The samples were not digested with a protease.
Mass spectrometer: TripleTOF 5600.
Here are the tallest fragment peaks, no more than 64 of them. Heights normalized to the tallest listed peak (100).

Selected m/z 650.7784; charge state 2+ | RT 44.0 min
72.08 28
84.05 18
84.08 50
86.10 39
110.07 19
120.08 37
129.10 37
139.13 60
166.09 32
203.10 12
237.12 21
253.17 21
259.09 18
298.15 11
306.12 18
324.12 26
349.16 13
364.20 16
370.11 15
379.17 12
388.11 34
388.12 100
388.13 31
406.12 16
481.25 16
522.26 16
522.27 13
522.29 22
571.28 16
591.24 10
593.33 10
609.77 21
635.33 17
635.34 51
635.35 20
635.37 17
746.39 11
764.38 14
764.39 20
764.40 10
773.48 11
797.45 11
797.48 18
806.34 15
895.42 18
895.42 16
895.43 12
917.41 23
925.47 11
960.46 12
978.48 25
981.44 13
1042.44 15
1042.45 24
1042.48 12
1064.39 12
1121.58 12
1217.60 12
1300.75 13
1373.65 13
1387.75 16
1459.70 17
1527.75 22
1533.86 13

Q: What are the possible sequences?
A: EEM(ox)MELREAF (near certain)

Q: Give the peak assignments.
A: {"388.12": "b3-18", "120.08": "Imm-F", "166.09": "y1", "237.12": "y2", "635.35": "y5", "764.39": "y6", "259.09": "b2", "406.12": "b3", "522.26": "y4", "1042.48": "y8", "895.43": "y7", "746.39": "y6-18"}

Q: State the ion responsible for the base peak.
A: m/z 388.12 corresponds to b3-18, i.e. the first 3 residues (EEM), charge 1+ after loss of water.

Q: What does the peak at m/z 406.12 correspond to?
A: The ion b3 accounts for m/z 406.12: the first 3 residues (EEM), charge 1+.